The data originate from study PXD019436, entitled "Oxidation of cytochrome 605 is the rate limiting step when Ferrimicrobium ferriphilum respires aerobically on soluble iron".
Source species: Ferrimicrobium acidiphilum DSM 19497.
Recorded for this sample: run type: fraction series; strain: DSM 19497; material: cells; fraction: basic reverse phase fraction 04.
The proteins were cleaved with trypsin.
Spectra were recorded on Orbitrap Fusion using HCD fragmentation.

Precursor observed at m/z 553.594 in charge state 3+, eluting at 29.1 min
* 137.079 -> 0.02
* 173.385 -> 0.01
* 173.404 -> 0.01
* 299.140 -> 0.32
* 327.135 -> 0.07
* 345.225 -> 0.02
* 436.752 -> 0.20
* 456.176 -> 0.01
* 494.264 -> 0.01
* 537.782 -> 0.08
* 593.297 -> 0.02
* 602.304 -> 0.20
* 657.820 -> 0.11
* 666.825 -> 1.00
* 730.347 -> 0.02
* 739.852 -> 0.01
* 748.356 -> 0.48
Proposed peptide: YYEESDLREELGR
Certainty: very high
Modified residues: none | Elemental formula: C71H107N19O27 | Theoretical neutral mass: 1657.7584 Da | Matched intensity: 97% | Bond coverage: 7 of 12 | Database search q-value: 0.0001 | Protein match: Anaerobic glycerol-3-phosphate dehydrogenase subunit C (glpC2, A0A0D8FUH6) | Protein positions: 12-24 | Protein's organism: Ferrimicrobium acidiphilum | Precursor neutral mass: 1657.760 Da
Marked peaks: 666.83: y11^2+ | 748.36: y12^2+ | 299.14: a2 | 602.30: y10^2+ | 436.75: y7^2+ | 657.82: y11-H2O^2+ | 537.78: y9^2+ | 327.14: b2 | 593.30: y10-H2O^2+ | 345.23: y3 | 494.26: y8^2+ | 456.18: b3